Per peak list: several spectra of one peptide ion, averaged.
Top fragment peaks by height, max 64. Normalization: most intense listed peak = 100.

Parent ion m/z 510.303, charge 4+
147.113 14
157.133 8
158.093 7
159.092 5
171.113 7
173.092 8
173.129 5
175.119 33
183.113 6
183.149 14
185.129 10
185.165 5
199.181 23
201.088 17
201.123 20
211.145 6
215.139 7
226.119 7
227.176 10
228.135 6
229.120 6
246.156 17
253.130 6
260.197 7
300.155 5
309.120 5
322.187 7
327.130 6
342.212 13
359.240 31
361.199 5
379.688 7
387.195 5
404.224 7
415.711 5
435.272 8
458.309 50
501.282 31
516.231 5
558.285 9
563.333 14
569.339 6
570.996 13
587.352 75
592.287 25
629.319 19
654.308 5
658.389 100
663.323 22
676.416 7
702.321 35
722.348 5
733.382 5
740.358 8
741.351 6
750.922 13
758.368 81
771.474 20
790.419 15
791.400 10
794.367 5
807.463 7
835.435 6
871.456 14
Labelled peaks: 147.113 [y1], 199.181 [a2], 227.176 [b2], 260.197 [y2], 570.996 [y15+++], 750.922 [y13++], 807.463 [y14++]
Top hit: LLTPIDVNKNNIKDTVIK, probability 90%
Molecular formula: C91H160N24O28 | Share of listed intensity explained: 9% | Organism: Escherichia coli

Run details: Sampled organism(s): Escherichia coli. Method used for fragmentation: HCD.